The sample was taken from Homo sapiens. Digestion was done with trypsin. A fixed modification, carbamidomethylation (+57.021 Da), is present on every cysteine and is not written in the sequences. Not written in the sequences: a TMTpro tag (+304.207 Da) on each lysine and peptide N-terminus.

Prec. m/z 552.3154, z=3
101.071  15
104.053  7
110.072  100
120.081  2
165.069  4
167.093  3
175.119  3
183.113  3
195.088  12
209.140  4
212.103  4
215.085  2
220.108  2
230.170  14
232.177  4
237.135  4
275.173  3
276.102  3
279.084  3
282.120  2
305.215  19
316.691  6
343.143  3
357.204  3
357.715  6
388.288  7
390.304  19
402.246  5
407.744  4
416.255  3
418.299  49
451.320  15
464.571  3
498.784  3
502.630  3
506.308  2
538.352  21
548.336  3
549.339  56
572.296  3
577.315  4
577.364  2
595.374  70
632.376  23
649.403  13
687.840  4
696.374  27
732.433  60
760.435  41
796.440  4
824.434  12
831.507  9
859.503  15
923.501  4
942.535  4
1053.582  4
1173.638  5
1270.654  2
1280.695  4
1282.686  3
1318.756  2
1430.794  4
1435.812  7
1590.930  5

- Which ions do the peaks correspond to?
  m/z 451.32: y1 +K
m/z 538.35: y2 +S
m/z 595.37: y3 +G
m/z 732.43: y4 +H
m/z 831.51: y5 +V
m/z 416.26: y5(2+)
m/z 418.30: b1 +I
m/z 549.34: b2 +M
m/z 696.37: b3 +M[Oxidation]
m/z 824.43: b4 +Q
m/z 923.50: b5 +V
m/z 577.36: y3-H2O
m/z 357.72: y4-H2O(2+)
m/z 407.74: y5-NH3(2+)
m/z 942.54: y6-NH3
m/z 1173.64: y8-CH4SO
m/z 632.38: b3-CH4SO
m/z 760.44: b4-CH4SO
m/z 859.50: b5-CH4SO
m/z 1053.58: b7-CH4SO
m/z 390.30: a1
m/z 796.44: a4
m/z 167.09: internal HG-CO
m/z 195.09: internal HG
m/z 209.14: internal VH-CO
m/z 237.14: internal VH
m/z 276.10: internal M[Oxidation]Q
m/z 279.08: internal MM[Oxidation]
m/z 282.12: internal HGS
m/z 101.07: Imm-Q
m/z 104.05: Imm-M
m/z 110.07: Imm-H
m/z 305.22: cleaved tag

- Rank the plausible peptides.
  - IMM[Oxidation]QVHGSK - 99%

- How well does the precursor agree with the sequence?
  The m/z calculates to 552.3137, so the error is +3.1 ppm.